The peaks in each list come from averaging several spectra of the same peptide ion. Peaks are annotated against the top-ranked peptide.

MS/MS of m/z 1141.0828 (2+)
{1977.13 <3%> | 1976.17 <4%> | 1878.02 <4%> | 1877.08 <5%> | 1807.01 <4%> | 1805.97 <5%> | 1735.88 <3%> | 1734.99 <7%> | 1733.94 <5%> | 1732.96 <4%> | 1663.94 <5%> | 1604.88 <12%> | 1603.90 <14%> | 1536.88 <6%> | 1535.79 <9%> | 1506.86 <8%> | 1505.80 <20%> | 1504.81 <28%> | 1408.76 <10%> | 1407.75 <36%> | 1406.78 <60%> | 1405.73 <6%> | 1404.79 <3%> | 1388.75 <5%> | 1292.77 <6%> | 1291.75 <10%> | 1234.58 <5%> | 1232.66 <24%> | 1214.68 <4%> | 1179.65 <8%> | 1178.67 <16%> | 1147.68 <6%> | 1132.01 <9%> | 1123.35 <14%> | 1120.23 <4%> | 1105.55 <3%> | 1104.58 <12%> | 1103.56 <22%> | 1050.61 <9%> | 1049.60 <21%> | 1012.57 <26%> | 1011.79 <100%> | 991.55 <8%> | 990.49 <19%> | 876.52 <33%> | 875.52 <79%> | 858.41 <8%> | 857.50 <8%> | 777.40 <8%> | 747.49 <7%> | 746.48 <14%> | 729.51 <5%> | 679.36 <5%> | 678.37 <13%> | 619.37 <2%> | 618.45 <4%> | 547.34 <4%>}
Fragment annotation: {"547.34": "y5", "618.45": "y6 +A", "746.48": "y7 +Q", "875.52": "y8 +E", "990.49": "y9 +D", "1103.56": "y10 +L", "1232.66": "y11 +E", "1504.81": "y12 +K(+144.10)", "1603.90": "y13 +V", "1732.96": "y14 +E", "1011.79": "y17++ +TST", "678.37": "b5", "777.40": "b6 +V", "1049.60": "b7 +K(+144.10)", "1178.67": "b8 +E", "1291.75": "b9 +L", "1406.78": "b10 +D", "1535.79": "b11 +E", "1663.94": "b12 +Q", "1734.99": "b13 +A", "1805.97": "b14 +A", "1877.08": "b15 +A", "1976.17": "b16 +V", "729.51": "y7-NH3", "857.50": "y8-H2O", "1214.68": "y11-H2O", "1388.75": "b10-H2O", "1132.01": "prec-H2O++", "619.37": "y6 isotope", "679.36": "b5 isotope", "747.49": "y7 isotope", "876.52": "y8 isotope", "991.55": "y9 isotope", "1050.61": "b7 isotope", "1104.58": "y10 isotope", "1179.65": "b8 isotope", "1292.77": "b9 isotope", "1407.75": "b10 isotope", "1505.80": "y12 isotope", "1536.88": "b11 isotope", "1604.88": "y13 isotope", "1733.94": "y14 isotope", "1735.88": "b13 isotope", "1807.01": "b14 isotope", "1878.02": "b15 isotope", "1977.13": "b16 isotope"}
Assignment: (+144.10)-DTSTEVK(+144.10)ELDEQAAAVMR
Confidence: 99%
Elemental formula: C89[13C]6H161N25[15N]2O35S
Explained intensity: 88%
Cleavages seen: 14 of 17
Order not fixed by the main ion series: T2-T4, M17-R18

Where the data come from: The material is from Arabidopsis thaliana. Precursor fragmentation: CID. Fragment tolerance: 0.5 m/z.